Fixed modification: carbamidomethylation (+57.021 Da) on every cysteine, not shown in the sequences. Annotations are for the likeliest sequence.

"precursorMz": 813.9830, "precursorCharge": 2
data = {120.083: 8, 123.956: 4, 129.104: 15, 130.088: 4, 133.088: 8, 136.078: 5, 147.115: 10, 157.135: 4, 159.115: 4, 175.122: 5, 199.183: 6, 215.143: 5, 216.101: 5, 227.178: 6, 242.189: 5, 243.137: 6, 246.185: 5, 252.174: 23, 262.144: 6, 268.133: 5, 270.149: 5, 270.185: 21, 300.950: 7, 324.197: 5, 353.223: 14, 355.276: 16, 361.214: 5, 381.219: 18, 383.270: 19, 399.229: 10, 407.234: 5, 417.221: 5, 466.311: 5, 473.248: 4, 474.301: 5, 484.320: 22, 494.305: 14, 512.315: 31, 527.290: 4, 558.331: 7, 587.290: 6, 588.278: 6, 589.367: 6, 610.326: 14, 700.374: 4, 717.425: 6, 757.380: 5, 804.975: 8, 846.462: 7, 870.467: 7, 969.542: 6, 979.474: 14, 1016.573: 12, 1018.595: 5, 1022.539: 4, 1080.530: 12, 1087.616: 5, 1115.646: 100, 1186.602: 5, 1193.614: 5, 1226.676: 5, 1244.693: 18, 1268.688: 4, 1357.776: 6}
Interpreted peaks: {"129.104": "a1", "130.088": "y1-NH3", "147.115": "y1", "199.183": "internal-LL-CO", "215.143": "internal-LE-CO", "227.178": "internal-LL", "242.189": "a2", "243.137": "internal-LE", "246.185": "y2", "252.174": "b2-H2O", "270.185": "b2", "355.276": "a3", "383.270": "b3", "484.320": "a4", "494.305": "b4-H2O", "512.315": "b4", "527.290": "internal-PGTTAV", "558.331": "y11 2+", "589.367": "y5", "804.975": "parent-H2O 2+", "1018.595": "y10", "1115.646": "y11", "1226.676": "y12-H2O", "1244.693": "y12", "1268.688": "b12", "1357.776": "y13"}
First choice: [Formyl]-KLLEPGTTAVTELVK (prob. 0.50) or K[Formyl]LLEPGTTAVTELVK (prob. 0.25)
Positional isomers that this scan does not fully resolve.
Neutral mass: 1625.951 Da

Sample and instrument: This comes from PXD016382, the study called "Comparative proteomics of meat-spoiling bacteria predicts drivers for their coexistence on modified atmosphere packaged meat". Enzyme: trypsin. Spectra were acquired by HCD fragmentation; the instrument was Q Exactive HF-X.